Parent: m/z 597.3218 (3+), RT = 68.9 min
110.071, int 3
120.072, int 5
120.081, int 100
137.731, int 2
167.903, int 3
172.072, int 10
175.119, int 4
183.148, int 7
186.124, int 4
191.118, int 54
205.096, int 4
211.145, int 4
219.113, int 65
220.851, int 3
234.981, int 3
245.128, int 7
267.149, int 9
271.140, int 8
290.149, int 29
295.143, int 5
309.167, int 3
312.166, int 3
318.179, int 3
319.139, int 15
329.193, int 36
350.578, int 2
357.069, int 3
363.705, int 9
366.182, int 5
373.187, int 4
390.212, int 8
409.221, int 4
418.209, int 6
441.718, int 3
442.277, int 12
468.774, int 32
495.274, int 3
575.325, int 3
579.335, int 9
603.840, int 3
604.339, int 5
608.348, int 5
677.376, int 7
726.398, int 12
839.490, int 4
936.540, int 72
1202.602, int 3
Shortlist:
1. FAAFFGNVPIFHIPGR (0.99)
Mods: none | Error: -1.6 ppm | Explained intensity: 88% | Measured neutral mass: 1788.944 Da
Ion assignments: 120.08: imm(F), 936.54: y8, 219.11: b2, 191.12: a2, 329.19: y3, 468.77: y8^2, 290.15: b3, 319.14: int FGN, 726.40: y6, 442.28: y4, 172.07: int GN, 579.34: y5, 363.71: y6^2, 267.15: int FF-CO, 271.14: int GNV, 677.38: y12^2, 183.15: int PI-CO, 418.21: int FGNV, 295.14: int FF, 366.18: int AFF, 839.49: y7, 175.12: y1, 205.10: int FG, 211.15: int PI, 603.84: y11^2, 495.27: int PIFH, 575.33: y10^2, 312.17: y3-NH3, 110.07: imm(H)

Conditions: Sample source (organism): Mus musculus. Conditions of this sample: strain: E14 mouse embryonic stem cells; material: cell lysate; genotype: stable expression of human PADI4; extract: cyclic peptide pull-down. Digestion of the proteins employed trypsin. Fragmentation was carried out by HCD, with Q Exactive as the instrument.